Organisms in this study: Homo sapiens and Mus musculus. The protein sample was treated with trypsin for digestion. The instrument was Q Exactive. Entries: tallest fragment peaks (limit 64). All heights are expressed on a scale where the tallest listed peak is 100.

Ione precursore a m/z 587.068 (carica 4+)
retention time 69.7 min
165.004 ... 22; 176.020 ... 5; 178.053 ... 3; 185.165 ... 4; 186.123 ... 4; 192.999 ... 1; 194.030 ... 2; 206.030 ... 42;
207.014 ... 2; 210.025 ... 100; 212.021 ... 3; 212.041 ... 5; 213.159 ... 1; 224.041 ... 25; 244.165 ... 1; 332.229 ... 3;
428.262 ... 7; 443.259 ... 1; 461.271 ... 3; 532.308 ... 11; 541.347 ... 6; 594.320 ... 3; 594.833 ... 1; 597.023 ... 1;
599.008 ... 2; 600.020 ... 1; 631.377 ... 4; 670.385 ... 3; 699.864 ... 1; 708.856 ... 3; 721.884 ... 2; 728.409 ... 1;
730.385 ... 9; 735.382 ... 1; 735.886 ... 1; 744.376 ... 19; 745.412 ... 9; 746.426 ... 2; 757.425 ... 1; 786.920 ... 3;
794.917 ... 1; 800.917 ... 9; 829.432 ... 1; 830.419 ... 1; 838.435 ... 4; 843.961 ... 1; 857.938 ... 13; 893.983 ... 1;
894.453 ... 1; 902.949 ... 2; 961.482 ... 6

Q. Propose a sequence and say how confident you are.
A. RATVLESEGTRESAINVAEGKK (confidence 99%)

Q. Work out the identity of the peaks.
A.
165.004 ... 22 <?>; 176.020 ... 5 <?>; 178.053 ... 3 <?>; 185.165 ... 4 <?>; 186.123 ... 4 <?>; 192.999 ... 1 <?>; 194.030 ... 2 <?>; 206.030 ... 42 <?>;
207.014 ... 2 <?>; 210.025 ... 100 <?>; 212.021 ... 3 <?>; 212.041 ... 5 <?>; 213.159 ... 1 <?>; 224.041 ... 25 <?>; 244.165 ... 1 <?>; 332.229 ... 3 <y3+>;
428.262 ... 7 <b4+>; 443.259 ... 1 <y4-H2O+>; 461.271 ... 3 <y4+>; 532.308 ... 11 <y5+>; 541.347 ... 6 <b5+>; 594.320 ... 3 <?>; 594.833 ... 1 <?>; 597.023 ... 1 <?>;
599.008 ... 2 <?>; 600.020 ... 1 <?>; 631.377 ... 4 <y6+>; 670.385 ... 3 <b6+>; 699.864 ... 1 <?>; 708.856 ... 3 <b13++>; 721.884 ... 2 <y14-NH3++>; 728.409 ... 1 <?>;
730.385 ... 9 <?>; 735.382 ... 1 <?>; 735.886 ... 1 <?>; 744.376 ... 19 <b14++>; 745.412 ... 9 <y7+>; 746.426 ... 2 <?>; 757.425 ... 1 <b7+>; 786.920 ... 3 <?>;
794.917 ... 1 <y15++>; 800.917 ... 9 <b15++>; 829.432 ... 1 <y16-H2O++>; 830.419 ... 1 <?>; 838.435 ... 4 <y16++>; 843.961 ... 1 <?>; 857.938 ... 13 <b16++>; 893.983 ... 1 <?>;
894.453 ... 1 <?>; 902.949 ... 2 <y17++>; 961.482 ... 6 <?>